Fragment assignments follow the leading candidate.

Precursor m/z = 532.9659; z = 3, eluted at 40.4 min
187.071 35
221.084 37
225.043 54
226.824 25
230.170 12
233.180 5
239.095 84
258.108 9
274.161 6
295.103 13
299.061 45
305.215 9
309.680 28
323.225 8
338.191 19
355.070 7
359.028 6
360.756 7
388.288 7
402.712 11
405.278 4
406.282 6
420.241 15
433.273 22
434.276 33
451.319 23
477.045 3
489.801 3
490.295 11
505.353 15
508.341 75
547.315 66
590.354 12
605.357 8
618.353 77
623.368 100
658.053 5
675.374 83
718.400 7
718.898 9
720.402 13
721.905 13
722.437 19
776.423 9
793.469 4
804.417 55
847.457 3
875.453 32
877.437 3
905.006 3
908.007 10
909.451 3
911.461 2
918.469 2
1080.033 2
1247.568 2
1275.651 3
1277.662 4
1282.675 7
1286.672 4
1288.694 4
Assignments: 451.319 (y1 +K(+304.21)), 508.341 (y2 +G), 623.368 (y3 +D), 722.437 (y4 +V), 793.469 (y5 +A), 433.273 (b2 +(+304.21)-GA), 490.295 (b3 +G), 547.315 (b4 +G), 618.353 (b5 +A), 675.374 (b6 +G), 804.417 (b7 +E), 875.453 (b8 +A), 605.357 (y3-H2O), 405.278 (a2), 590.354 (a5), 776.423 (a7), 847.457 (a8), 187.071 (internal GE), 258.108 (internal AGE), 305.215 (cleaved tag)
ID: (+304.21)-GAGGAGEAVDGK(+304.21)
Certainty: high, 99%
Other contenders: -
Mods: a TMTpro tag on the N-terminus and a TMTpro tag on K12; Elemental formula: C55[13C]14H115N15[15N]4O23; Precursor error: -0.3 ppm; Explained intensity: 55%; Backbone bonds with an ion: 10 of 11; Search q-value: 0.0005; From protein: Uncharacterized protein (Bd0523, Q6MQE7); Species: Bdellovibrio bacteriovorus

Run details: The analysed material came from Bdellovibrio bacteriovorus HD100. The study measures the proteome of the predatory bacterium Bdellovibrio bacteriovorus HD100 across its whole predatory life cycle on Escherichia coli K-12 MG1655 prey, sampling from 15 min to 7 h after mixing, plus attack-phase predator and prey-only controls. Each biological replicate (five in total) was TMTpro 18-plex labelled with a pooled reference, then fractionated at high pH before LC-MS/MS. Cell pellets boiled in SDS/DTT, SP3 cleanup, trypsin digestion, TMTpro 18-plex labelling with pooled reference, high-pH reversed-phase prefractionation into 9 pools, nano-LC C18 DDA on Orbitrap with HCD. For digestion, trypsin was used. Tandem mass spectra were obtained on Orbitrap Fusion Lumos.